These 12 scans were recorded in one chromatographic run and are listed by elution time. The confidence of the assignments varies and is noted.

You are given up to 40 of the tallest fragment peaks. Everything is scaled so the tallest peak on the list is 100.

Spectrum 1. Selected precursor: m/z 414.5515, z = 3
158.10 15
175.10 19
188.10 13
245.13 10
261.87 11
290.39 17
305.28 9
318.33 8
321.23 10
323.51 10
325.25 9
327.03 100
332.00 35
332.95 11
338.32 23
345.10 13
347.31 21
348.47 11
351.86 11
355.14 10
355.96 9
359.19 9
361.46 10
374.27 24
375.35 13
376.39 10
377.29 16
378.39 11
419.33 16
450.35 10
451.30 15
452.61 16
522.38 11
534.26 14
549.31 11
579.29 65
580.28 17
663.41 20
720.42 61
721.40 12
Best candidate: [iTRAQ8plex]-NDEGIAYR (prob. 0.99)
Interpreted peaks: 175.10 is y1, 338.32 is y2, 522.38 is y4, 261.87 is y4++, 579.29 is y5, 290.39 is y5++, 355.14 is y6++, 419.33 is b1, 663.41 is b3, 720.42 is b4, 321.23 is y2-NH3, 534.26 is b2 or b7++, 580.28 is y5 iso1, 721.40 is b4 iso1

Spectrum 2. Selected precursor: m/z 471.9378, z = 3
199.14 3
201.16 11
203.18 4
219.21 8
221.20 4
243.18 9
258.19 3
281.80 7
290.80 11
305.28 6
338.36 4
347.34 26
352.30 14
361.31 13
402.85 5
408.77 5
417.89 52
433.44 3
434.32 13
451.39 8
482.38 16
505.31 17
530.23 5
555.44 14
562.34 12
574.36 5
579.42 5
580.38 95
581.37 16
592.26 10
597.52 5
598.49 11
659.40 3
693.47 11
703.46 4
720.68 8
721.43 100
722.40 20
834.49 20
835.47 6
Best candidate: [iTRAQ8plex]-EASELEK[iTRAQ8plex] (prob. 0.99)
Interpreted peaks: 451.39 is y1, 580.38 is y2, 290.80 is y2++, 693.47 is y3, 347.34 is y3++, 434.32 is b1, 505.31 is b2, 592.26 is b3, 721.43 is b4, 361.31 is b4++, 834.49 is b5, 417.89 is b5++, 562.34 is y2-H2O, 402.85 is y4-H2O++, 574.36 is b3-H2O, 703.46 is b4-H2O, 352.30 is b4-H2O++, 408.77 is b5-H2O++, 581.37 is y2 iso1, 722.40 is b4 iso1, 835.47 is b5 iso1

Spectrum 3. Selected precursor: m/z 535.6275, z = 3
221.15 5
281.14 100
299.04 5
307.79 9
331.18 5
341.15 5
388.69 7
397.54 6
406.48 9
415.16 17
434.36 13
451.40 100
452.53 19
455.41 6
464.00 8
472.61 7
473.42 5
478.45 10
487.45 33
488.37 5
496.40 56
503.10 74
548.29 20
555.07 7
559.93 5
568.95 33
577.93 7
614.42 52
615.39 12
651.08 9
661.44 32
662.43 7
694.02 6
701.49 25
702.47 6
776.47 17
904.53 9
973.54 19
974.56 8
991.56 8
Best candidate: [iTRAQ8plex]-ENIDQSYK[iTRAQ8plex] (prob. 0.99)
Interpreted peaks: 451.40 is y1, 614.42 is y2, 307.79 is y2++, 701.49 is y3, 415.16 is y4++, 548.29 is b2, 661.44 is b3, 776.47 is b4, 388.69 is b4++, 904.53 is b5, 991.56 is b6, 496.40 is b6++, 406.48 is y4-H2O++, 464.00 is y5-H2O++, 973.54 is b6-H2O, 487.45 is b6-H2O++, 568.95 is b7-H2O++, 434.36 is b1 or y1-NH3, 452.53 is y1 iso1, 615.39 is y2 iso1, 662.43 is b3 iso1, 702.47 is y3 iso1

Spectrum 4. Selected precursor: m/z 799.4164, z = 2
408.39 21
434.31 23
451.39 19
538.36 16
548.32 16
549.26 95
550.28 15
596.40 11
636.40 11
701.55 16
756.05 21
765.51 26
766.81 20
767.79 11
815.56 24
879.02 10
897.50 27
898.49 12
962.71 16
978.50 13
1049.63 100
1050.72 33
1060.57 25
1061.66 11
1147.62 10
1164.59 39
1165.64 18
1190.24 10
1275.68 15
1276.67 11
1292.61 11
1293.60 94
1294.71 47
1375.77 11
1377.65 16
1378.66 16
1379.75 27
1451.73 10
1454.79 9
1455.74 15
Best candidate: [iTRAQ8plex]-EDSFNYSK[iTRAQ8plex] (prob. 0.99)
Interpreted peaks: 451.39 is y1, 538.36 is y2, 701.55 is y3, 815.56 is y4, 408.39 is y4++, 962.71 is y5, 1049.63 is y6, 1164.59 is y7, 434.31 is b1, 549.26 is b2, 636.40 is b3, 897.50 is b5, 1060.57 is b6, 1147.62 is b7, 765.51 is b4-H2O, 550.28 is b2 iso1, 898.49 is b5 iso1, 1050.72 is y6 iso1, 1061.66 is b6 iso1, 1165.64 is y7 iso1

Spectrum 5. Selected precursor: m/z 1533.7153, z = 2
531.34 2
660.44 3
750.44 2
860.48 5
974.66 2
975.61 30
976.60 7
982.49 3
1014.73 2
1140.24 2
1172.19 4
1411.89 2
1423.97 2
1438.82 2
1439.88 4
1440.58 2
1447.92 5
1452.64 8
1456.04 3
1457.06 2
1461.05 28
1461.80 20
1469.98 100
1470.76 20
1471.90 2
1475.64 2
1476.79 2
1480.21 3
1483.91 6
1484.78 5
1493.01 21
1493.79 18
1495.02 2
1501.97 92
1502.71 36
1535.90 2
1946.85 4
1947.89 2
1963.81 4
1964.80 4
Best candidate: [iTRAQ8plex]-LIEAEDNM[Oxidation]NC[Carbamidomethyl]QM[Oxidation]SNITVTYRDGR (prob. 0.60)
Interpreted peaks: 531.34 is b2, 660.44 is b3, 860.48 is b5, 975.61 is b6, 750.44 is y6-NH3, 976.60 is b6 iso1

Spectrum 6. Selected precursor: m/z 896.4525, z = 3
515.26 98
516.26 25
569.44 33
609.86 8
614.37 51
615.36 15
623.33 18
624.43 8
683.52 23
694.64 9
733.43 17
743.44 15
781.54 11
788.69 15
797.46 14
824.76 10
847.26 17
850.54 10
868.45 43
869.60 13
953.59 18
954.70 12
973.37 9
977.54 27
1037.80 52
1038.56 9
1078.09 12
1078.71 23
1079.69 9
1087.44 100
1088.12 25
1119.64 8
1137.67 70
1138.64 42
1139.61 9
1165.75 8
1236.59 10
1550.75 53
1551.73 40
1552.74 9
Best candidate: [iTRAQ8plex]-SSSGASSPLSAEGQPSPLEVPNER (prob. 0.99)
Interpreted peaks: 515.26 is y4, 614.37 is y5, 743.44 is y6, 953.59 is y8, 1137.67 is y10, 569.44 is y10++, 623.33 is b4, 781.54 is b6, 868.45 is b7, 1165.75 is b10, 1236.59 is b11, 683.52 is b12++, 1550.75 is b14, 824.76 is b15++, 973.37 is b18++, 1037.80 is b19++, 1087.44 is b20++, 1119.64 is y10-H2O, 850.54 is b7-H2O, 1078.09 is b20-H2O++, 516.26 is y4 iso1, 615.36 is y5 iso1, 624.43 is b4 iso1, 869.60 is b7 iso1, 954.70 is y8 iso1, 1138.64 is y10 iso1, 1551.73 is b14 iso1

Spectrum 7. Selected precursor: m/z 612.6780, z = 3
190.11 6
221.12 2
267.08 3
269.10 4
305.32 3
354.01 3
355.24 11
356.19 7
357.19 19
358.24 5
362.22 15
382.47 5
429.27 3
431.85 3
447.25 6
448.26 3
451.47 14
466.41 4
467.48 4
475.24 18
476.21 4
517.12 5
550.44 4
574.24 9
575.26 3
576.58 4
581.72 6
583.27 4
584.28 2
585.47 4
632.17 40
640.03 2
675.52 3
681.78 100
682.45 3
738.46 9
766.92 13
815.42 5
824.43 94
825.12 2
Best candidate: [Acetyl]-M[Oxidation]DGIVTEVAVGVK[iTRAQ8plex]R (prob. 0.99)
Interpreted peaks: 517.12 is y7++, 632.17 is y9++, 681.78 is y10++, 738.46 is y11++, 766.92 is y12++, 824.43 is y13++, 190.11 is b1, 305.32 is b2, 362.22 is b3, 475.24 is b4, 574.24 is b5, 675.52 is b6, 476.21 is b4 iso1, 575.26 is b5 iso1

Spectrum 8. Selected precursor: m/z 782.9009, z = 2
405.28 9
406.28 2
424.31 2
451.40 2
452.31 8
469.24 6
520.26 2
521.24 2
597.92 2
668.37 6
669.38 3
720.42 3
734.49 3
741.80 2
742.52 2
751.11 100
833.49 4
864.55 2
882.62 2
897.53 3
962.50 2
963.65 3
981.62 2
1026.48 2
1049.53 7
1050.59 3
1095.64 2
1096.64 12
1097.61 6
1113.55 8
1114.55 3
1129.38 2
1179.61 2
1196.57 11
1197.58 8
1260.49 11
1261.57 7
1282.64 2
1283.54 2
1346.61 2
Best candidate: [iTRAQ8plex]-FSELTVDM[Oxidation]FR (prob. 0.99)
Interpreted peaks: 469.24 is y3, 897.53 is y7, 1113.55 is y9, 452.31 is b1, 668.37 is b3, 882.62 is b5, 981.62 is b6, 1096.64 is b7, 1095.64 is y9-H2O, 963.65 is b6-H2O, 424.31 is a1, 669.38 is b3 iso1, 1097.61 is b7 iso1, 1114.55 is y9 iso1

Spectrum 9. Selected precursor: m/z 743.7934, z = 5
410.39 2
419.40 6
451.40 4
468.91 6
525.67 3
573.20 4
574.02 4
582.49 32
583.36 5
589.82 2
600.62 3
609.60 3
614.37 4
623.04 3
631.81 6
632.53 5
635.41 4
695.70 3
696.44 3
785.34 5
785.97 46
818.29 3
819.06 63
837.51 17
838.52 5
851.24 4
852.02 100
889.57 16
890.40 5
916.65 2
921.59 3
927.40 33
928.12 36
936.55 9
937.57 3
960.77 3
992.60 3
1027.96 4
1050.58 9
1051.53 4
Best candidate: [iTRAQ8plex]-NTDSDVNLVVPLSVIK[iTRAQ8plex]GDHEFNDYM[Oxidation]IR (prob. 0.90)
Interpreted peaks: 889.57 is y20+++, 419.40 is b1, 635.41 is b3, 837.51 is b5, 936.55 is b6, 1050.58 is b7, 582.49 is b8++, 927.40 is y21+++ or b15-H2O++, 838.52 is b5 iso1, 937.57 is b6 iso1, 1051.53 is b7 iso1

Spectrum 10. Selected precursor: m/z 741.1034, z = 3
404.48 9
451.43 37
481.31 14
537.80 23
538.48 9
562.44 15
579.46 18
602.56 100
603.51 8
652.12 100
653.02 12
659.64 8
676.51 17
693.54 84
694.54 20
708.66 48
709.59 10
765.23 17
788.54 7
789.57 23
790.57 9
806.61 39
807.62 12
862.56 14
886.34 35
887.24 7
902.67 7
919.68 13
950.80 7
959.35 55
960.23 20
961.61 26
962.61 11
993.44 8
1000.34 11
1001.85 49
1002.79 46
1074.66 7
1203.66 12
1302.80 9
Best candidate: [iTRAQ8plex]-VADGSQVLEVLLNQK[iTRAQ8plex] (prob. 0.99)
Interpreted peaks: 451.43 is y1, 579.46 is y2, 693.54 is y3, 806.61 is y4, 919.68 is y5, 862.56 is b6, 961.61 is b7, 481.31 is b7++, 1074.66 is b8, 537.80 is b8++, 1203.66 is b9, 602.56 is b9++, 1302.80 is b10, 652.12 is b10++, 708.66 is b11++, 765.23 is b12++, 886.34 is b14++, 676.51 is y3-NH3, 789.57 is y4-NH3, 902.67 is y5-NH3, 562.44 is a3 or y2-NH3, 694.54 is y3 iso1, 790.57 is y4-NH3 iso1, 807.62 is y4 iso1, 962.61 is b7 iso1

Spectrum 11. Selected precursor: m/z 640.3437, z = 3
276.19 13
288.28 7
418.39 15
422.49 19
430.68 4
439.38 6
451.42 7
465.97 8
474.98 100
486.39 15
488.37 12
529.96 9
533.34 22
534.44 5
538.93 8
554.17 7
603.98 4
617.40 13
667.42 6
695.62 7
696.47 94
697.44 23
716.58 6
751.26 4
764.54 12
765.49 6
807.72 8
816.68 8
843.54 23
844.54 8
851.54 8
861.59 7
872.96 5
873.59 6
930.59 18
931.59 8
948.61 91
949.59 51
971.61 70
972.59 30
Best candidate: [iTRAQ8plex]-LDYFQPSFESLIR (prob. 0.99)
Interpreted peaks: 288.28 is y2, 488.37 is y4, 617.40 is y5, 764.54 is y6, 851.54 is y7, 948.61 is y8, 474.98 is y8++, 538.93 is y9++, 418.39 is b1, 533.34 is b2, 696.47 is b3, 843.54 is b4, 422.49 is b4++, 971.61 is b5, 486.39 is b5++, 716.58 is b9++, 816.68 is b11++, 872.96 is b12++, 930.59 is y8-H2O, 465.97 is y8-H2O++, 529.96 is y9-H2O++, 807.72 is b11-H2O++, 534.44 is b2 iso1, 697.44 is b3 iso1, 765.49 is y6 iso1, 844.54 is b4 iso1, 949.59 is y8 iso1, 972.59 is b5 iso1

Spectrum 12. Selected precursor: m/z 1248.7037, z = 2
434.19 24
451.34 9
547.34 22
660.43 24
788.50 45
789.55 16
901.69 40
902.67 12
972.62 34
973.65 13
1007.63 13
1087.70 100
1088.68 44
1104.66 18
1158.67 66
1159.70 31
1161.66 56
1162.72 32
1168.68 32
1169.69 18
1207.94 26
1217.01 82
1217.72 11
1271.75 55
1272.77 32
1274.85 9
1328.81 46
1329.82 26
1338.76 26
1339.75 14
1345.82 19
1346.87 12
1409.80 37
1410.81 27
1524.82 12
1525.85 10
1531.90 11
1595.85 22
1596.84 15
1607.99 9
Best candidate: [iTRAQ8plex]-ELLQLADALGPSIC[Carbamidomethyl]M[Oxidation]LK[iTRAQ8plex] (prob. 0.99)
Interpreted peaks: 451.34 is y1, 1168.68 is y7, 1338.76 is y9, 1409.80 is y10, 1524.82 is y11, 1595.85 is y12, 434.19 is b1, 547.34 is b2, 660.43 is b3, 788.50 is b4, 901.69 is b5, 972.62 is b6, 1087.70 is b7, 1158.67 is b8, 1271.75 is b9, 1328.81 is b10, 1607.99 is b13-H2O, 789.55 is b4 iso1, 902.67 is b5 iso1, 973.65 is b6 iso1, 1088.68 is b7 iso1, 1159.70 is b8 iso1, 1169.69 is y7 iso1, 1272.77 is b9 iso1, 1329.82 is b10 iso1, 1339.75 is y9 iso1, 1410.81 is y10 iso1, 1525.85 is y11 iso1, 1596.84 is y12 iso1

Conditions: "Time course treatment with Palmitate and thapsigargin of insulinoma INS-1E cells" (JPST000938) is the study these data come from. The sample is from Rattus rattus. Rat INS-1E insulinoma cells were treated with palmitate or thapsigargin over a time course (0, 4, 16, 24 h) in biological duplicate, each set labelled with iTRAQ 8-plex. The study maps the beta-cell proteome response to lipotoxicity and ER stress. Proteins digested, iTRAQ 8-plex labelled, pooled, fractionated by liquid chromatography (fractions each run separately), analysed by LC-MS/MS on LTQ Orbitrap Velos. Conditions of this sample: material: INS-1E insulinoma cells; strain: INS-1E. Proteolytic enzyme: trypsin. Measured on LTQ Orbitrap Velos (CID). Expect fragment mass errors of up to 0.5 m/z.